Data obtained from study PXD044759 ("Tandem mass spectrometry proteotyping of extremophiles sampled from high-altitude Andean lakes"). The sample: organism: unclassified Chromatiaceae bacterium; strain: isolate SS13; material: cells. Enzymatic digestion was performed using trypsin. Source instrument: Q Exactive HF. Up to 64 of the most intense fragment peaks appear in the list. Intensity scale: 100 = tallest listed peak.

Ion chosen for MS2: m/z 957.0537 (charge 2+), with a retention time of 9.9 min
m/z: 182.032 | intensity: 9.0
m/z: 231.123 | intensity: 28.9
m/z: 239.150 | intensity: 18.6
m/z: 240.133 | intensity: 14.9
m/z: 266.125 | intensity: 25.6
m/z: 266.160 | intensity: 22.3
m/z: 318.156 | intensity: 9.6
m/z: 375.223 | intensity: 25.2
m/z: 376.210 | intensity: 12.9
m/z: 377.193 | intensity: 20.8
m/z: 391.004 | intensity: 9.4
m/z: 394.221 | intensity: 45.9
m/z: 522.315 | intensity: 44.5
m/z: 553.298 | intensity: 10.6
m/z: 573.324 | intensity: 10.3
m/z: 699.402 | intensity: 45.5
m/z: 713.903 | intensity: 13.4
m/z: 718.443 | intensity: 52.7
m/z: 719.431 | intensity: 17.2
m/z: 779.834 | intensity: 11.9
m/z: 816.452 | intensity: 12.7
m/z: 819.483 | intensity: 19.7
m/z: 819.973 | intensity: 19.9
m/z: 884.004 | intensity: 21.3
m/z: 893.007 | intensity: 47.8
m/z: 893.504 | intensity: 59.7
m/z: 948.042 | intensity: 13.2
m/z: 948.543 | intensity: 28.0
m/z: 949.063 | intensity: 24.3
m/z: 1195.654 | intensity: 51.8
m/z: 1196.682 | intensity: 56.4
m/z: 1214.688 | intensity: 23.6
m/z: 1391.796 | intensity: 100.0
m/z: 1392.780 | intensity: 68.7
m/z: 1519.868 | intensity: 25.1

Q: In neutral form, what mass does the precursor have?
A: Evaluating 2 × (m/z − 1.00728) gives 1912.093 Da.

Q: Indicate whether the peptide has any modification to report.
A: Nope.

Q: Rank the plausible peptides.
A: KHQKPVPALNTPGGIVEK (99%)

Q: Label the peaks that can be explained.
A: [(266.125, "internal HQ"), (266.160, "b2"), (375.223, "y3"), (376.210, "b3-H2O"), (377.193, "b3-NH3"), (394.221, "b3"), (522.315, "b4"), (553.298, "internal PGGIVE"), (699.402, "y7"), (718.443, "b6"), (819.483, "b16²⁺"), (884.004, "b17²⁺"), (893.007, "y17²⁺"), (893.504, "y17²⁺+i"), (948.042, "parent-H2O²⁺"), (948.543, "parent-NH3²⁺"), (1195.654, "y12"), (1196.682, "b11-H2O"), (1214.688, "b11"), (1391.796, "y14"), (1519.868, "y15")]

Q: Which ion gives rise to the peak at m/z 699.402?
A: m/z 699.402 is assigned as y7, that is, the last 7 residues (PGGIVEK), charge 1+.

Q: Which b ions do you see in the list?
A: b2, b3, b4, b6, b11, b16 and b17.

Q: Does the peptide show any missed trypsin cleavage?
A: Missed after K1; count 1.